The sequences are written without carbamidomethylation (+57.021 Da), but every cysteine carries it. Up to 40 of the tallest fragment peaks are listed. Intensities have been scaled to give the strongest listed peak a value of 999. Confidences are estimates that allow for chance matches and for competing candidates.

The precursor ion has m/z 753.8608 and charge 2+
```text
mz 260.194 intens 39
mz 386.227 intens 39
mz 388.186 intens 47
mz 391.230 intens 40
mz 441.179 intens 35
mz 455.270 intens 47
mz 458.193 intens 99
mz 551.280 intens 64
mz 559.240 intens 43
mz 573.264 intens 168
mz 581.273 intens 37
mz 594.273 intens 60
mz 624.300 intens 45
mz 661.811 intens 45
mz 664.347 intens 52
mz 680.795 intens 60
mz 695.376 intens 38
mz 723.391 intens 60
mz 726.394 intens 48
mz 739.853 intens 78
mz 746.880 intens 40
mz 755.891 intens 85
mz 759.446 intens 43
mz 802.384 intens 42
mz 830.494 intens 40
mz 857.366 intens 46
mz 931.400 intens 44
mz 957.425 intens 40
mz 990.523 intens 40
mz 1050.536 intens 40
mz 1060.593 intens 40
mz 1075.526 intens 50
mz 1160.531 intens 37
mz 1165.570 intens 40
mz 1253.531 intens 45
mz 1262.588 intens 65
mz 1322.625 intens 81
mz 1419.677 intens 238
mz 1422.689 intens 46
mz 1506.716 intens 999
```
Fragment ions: none
Possible peptides: no confident match
Neutral mass: 1505.707 Da

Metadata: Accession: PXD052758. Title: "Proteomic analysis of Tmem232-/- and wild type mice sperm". organism=Mus musculus. Experimental condition: material: sperm from caudal epididymis; time: 8 weeks old; multiplexed genotypes: Tmem232 knockout and wild type. The sample was digested using trypsin. The measurements were made on timsTOF Pro. Where isotope peaks gave a fragment's charge, it was converted to its singly charged m/z.